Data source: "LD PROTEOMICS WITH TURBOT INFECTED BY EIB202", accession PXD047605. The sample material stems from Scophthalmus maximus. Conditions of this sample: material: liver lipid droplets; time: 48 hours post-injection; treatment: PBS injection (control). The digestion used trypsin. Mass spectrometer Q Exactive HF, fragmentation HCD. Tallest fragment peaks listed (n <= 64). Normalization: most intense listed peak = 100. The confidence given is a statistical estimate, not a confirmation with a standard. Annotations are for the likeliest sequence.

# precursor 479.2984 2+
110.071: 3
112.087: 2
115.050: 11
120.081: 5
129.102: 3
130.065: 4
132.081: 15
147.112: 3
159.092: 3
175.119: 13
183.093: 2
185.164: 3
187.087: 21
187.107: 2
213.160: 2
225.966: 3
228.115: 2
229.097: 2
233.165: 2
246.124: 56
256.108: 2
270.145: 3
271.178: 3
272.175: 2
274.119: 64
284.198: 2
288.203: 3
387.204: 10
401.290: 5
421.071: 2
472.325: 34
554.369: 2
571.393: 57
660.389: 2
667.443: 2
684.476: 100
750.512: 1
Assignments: 112.087: immonium R-NH3; 159.092: immonium W; 175.119: y1+; 185.164: int. LV-CO; 213.160: int. LV; 246.124: a2+; 256.108: b2-H2O+; 271.178: y2-NH3+; 274.119: b2+; 284.198: int. LVA; 288.203: y2+; 387.204: b3+; 401.290: y3+; 472.325: y4+; 554.369: y5-NH3+; 571.393: y5+; 684.476: y6+
Peptide candidates:
1) SWLVALLR (confidence 99%)
Calculated monoisotopic mass: 956.5807 Da; Precursor mass error: +1.6 ppm; Share of listed intensity explained: 80%; Order not fixed by the main ion series: S1-W2